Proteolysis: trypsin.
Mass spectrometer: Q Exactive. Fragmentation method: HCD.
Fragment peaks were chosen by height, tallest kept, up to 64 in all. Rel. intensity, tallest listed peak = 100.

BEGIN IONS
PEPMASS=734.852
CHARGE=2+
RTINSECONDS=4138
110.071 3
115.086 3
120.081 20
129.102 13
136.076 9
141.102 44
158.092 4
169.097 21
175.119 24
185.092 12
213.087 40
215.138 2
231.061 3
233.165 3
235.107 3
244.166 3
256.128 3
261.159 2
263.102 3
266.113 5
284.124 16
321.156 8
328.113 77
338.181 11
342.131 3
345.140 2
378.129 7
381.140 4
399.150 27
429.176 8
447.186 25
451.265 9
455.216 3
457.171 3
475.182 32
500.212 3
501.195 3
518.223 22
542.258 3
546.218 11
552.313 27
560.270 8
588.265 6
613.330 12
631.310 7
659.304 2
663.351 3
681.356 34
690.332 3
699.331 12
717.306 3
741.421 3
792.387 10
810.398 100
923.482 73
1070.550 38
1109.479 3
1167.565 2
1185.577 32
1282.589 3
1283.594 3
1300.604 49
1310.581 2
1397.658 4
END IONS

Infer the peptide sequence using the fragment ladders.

The precursor's neutral mass is 1467.689 Da, given m/z 734.852 and charge 2+.

Series: y; read from: C-terminus; start: water plus a proton (19.018):
y1 175.119: +156.101 = R
y2 338.181: +163.062 = Y
y3 451.265: +113.084 = L/I
y4 552.313: +101.048 = T
y5 681.356: +129.043 = E
y6 810.398: +129.042 = E
y7 923.482: +113.084 = L/I
y8 1070.550: +147.068 = F
y9 1185.577: +115.027 = D
y10 1300.604: +115.027 = D
y11 1397.658: +97.054 = P
Gap between the last y ion and the whole peptide (MH+): 71.04 = A

Starting from a proton (1.007), the b series reads from the N-terminus:
b2 169.097: +168.090 = a gap consistent with A + P
b3 284.124: +115.027 = D
b4 399.150: +115.026 = D
b5 546.218: +147.068 = F
b6 659.304: +113.086 = L/I

The peptide matched here is APDDFIEETLYR; its mass is calculated as 1467.688 Da. The steps do not tell L from I, so the letters chosen there are not shown by the ladders.

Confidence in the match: very high
Assignments: 120.081 is imm F | 136.076 is imm Y | 141.102 is a2 | 158.092 is y1-NH3 | 169.097 is b2 | 175.119 is y1 | 185.092 is internal-PD-CO | 213.087 is internal-PD | 215.138 is internal-TL | 231.061 is internal-DD | 233.165 is internal-FI-CO | 235.107 is internal-DF-CO | 256.128 is a3 | 261.159 is internal-FI | 263.102 is internal-DF | 266.113 is b3-H2O | 284.124 is b3 | 321.156 is y2-NH3 | 328.113 is internal-PDD | 338.181 is y2 | 378.129 is internal-DDF | 381.140 is b4-H2O | 399.150 is b4 | 451.265 is y3 | 475.182 is internal-PDDF | 518.223 is a5 | 546.218 is b5 | 552.313 is y4 | 588.265 is internal-PDDFI | 631.310 is a6 | 659.304 is b6 | 663.351 is y5-H2O | 681.356 is y5 | 690.332 is y11-H2O(2+) | 699.331 is y11(2+) | 717.306 is internal-PDDFIE | 792.387 is y6-H2O | 810.398 is y6 | 923.482 is y7 | 1070.550 is y8 | 1167.565 is y9-H2O | 1185.577 is y9 | 1282.589 is y10-H2O | 1283.594 is y10-H2O isotope | 1300.604 is y10 | 1397.658 is y11